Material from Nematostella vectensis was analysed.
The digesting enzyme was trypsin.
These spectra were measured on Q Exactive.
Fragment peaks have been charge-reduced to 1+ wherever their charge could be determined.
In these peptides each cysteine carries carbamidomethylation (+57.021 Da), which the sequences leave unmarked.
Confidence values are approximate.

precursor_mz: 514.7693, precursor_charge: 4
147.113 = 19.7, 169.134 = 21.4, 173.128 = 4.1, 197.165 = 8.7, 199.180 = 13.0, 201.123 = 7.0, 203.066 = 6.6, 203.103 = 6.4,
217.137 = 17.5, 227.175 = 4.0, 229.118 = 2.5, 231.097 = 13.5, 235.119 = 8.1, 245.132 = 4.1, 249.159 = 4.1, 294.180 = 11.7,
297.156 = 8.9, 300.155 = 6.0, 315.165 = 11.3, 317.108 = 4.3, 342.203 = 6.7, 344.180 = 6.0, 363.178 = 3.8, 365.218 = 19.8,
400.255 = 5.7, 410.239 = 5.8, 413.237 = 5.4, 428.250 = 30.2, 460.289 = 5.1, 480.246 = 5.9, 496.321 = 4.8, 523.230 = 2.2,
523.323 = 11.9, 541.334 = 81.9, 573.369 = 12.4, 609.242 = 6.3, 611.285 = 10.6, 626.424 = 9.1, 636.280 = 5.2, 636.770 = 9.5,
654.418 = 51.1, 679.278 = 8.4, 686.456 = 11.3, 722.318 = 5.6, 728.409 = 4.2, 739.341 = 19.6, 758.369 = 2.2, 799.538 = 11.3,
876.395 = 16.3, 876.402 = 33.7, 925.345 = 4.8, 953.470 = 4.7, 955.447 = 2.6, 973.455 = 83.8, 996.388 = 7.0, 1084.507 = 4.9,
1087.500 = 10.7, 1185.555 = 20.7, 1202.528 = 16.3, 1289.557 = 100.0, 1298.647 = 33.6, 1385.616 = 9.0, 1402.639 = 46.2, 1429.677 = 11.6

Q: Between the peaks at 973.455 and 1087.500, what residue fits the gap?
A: Gap 114.045: asparagine (N), residue mass 114.043.

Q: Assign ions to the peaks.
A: y(1) at 147.113 | int IS-CO at 173.128 | int LL-CO at 199.180 | int IS at 201.123 | int SD at 203.066 | int LL at 227.175 | int DL at 229.118 | int PH at 235.119 | y(2) at 294.180 | b(3)-H2O at 297.156 | int ADL at 300.155 | b(3) at 315.165 | int SDN at 317.108 | int DLL at 342.203 | int PHQ at 363.178 | y(3) at 365.218 | a(4) at 400.255 | b(4)-H2O at 410.239 | int ADLL at 413.237 | b(4) at 428.250 | y(4) at 480.246 | b(5)-H2O at 523.323 | b(5) at 541.334 | int PHQMD at 609.242 | y(5) at 611.285 | a(6) at 626.424 | y(11)-H2O²⁺ at 636.280 | y(11)-NH3²⁺ at 636.770 | b(6) at 654.418 | y(6)-NH3 at 722.318 | y(6) at 739.341 | y(13)²⁺ at 758.369 | y(7) at 876.402 | y(8)-H2O at 955.447 | y(8) at 973.455 | y(9) at 1087.500 | y(10) at 1202.528 | y(11) at 1289.557 | y(12)-NH3 at 1385.616 | y(12) at 1402.639

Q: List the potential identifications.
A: KADLLIISDNPHQMDAFK (confident)